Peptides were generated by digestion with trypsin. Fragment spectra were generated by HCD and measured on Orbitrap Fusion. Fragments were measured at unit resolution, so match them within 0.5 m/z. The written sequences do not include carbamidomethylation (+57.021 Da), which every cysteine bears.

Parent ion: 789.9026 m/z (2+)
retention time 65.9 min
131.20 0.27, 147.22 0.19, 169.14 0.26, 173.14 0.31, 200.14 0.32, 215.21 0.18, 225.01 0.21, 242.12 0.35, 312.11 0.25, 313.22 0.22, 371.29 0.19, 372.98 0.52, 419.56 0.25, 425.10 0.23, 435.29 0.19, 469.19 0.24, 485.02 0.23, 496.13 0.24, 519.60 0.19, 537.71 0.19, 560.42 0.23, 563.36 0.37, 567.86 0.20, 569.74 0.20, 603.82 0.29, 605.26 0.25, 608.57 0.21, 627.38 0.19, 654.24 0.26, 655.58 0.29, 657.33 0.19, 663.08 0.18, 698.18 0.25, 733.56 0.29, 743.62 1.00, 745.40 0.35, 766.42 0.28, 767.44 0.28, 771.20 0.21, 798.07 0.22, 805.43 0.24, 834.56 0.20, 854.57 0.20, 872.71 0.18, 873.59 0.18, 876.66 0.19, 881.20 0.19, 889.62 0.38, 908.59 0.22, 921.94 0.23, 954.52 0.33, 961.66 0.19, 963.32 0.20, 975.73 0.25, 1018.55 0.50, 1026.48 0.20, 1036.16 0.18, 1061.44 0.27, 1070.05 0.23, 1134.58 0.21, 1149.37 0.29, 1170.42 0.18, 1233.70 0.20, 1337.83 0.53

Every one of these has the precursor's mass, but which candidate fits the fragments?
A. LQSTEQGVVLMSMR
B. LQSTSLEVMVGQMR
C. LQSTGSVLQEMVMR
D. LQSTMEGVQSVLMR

Answer: D, LQSTMEGVQSVLMR. Matched b and y ions by option: 4 for A, 4 for B, 4 for C and 9 for D.

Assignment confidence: confident
Peak assignments: b2-17 at 225.01, b2 at 242.12, b3-17 at 312.11, y5 at 605.26, y6 or y13^2+ at 733.56, y8 at 889.62, y9 at 1018.55, b10 at 1061.44, y10 at 1149.37, y11-17 at 1233.70, y12 at 1337.83